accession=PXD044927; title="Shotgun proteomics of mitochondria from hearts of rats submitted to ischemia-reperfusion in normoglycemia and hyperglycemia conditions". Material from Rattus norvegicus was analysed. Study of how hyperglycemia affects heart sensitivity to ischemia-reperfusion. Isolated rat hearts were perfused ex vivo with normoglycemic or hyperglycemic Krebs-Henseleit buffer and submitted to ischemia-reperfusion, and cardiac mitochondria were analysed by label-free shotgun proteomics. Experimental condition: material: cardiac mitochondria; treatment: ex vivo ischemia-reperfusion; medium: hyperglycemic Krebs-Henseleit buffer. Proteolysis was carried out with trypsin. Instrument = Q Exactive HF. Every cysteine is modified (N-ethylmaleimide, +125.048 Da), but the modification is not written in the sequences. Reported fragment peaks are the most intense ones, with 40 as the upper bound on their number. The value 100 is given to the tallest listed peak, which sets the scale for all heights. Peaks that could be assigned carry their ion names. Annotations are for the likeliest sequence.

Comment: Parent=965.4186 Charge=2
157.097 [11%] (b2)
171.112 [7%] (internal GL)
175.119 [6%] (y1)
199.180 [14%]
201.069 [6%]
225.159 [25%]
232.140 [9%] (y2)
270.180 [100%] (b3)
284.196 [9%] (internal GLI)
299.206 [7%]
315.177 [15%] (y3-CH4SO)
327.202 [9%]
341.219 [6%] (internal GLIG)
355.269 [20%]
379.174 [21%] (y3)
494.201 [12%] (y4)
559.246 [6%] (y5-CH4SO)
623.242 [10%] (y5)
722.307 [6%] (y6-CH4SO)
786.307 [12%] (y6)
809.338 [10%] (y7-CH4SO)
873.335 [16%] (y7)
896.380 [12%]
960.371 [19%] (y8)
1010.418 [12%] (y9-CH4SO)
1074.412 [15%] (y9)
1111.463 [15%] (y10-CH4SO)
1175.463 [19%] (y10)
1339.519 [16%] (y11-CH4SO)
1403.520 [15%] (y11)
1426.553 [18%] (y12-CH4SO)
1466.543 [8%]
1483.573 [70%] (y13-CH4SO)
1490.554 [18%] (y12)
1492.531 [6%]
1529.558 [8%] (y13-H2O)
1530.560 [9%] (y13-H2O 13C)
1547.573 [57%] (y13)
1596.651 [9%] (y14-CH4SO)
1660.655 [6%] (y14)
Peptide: VGLIGSCTNSSYEDM(ox)GR
Match confidence: 99%
Modifications: oxidation on M15 | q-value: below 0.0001 | Measured neutral mass: 1928.823 Da